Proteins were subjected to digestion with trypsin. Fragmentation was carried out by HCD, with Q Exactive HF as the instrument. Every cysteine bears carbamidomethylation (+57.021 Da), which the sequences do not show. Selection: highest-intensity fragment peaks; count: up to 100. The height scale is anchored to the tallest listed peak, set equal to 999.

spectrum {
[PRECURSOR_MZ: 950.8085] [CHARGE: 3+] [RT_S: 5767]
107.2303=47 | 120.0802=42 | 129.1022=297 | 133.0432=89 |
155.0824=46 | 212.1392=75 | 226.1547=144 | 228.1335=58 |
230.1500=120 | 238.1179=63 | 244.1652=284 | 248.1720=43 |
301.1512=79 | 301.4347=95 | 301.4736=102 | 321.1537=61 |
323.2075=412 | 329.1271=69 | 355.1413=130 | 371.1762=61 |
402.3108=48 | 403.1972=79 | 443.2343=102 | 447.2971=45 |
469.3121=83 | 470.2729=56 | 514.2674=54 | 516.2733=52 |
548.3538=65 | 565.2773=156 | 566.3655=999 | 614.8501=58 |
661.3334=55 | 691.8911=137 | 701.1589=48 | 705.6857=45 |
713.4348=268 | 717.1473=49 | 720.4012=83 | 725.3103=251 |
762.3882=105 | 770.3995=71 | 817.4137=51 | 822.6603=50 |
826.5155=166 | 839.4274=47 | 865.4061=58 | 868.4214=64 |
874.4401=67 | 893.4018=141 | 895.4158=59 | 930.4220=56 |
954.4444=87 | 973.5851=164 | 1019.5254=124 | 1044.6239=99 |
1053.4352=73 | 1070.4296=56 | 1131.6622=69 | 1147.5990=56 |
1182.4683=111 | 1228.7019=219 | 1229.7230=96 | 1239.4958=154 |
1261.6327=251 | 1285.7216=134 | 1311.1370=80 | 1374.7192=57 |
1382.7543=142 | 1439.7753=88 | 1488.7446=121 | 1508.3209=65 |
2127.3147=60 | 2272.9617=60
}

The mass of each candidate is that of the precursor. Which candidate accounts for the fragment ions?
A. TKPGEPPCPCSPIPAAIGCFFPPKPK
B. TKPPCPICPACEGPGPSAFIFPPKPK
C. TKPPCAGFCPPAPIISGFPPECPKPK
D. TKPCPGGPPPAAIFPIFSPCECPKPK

B, that is, TKPPCPICPACEGPGPSAFIFPPKPK. Matched fragment ions of the b and y series: 6 for A, 16 for B, 4 for C and 6 for D.

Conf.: 0.99
Peak assignments:
* 566.3655 = y(5)
* 323.2075 = int KPP
* 129.1022 = y(1)-H2O
* 244.1652 = y(2)
* 713.4348 = y(6)
* 725.3103 = int PPCPIC
* 1228.7019 = y(11)
* 826.5155 = y(7)
* 973.5851 = y(8)
* 565.2773 = int PPCPI
* 226.1547 = y(2)-H2O
* 691.8911 = y(13) 2+
* 1285.7216 = y(12)
* 355.1413 = int PPC
* 230.1500 = b(2)
* 1044.6239 = y(9)
* 133.0432 = immonium C(cam)
* 954.4444 = b(8)
* 720.4012 = y(14) 2+
* 469.3121 = y(4)
* 1311.1370 = y(24) 2+
* 403.1972 = int PSAF
* 212.1392 = b(2)-H2O
* 329.1271 = int CPA
* 1131.6622 = y(10)
* 371.1762 = int CPI
* 614.8501 = y(11) 2+
* 470.2729 = int FPPK
* 930.4220 = b(18)-H2O 2+
* 120.0802 = immonium F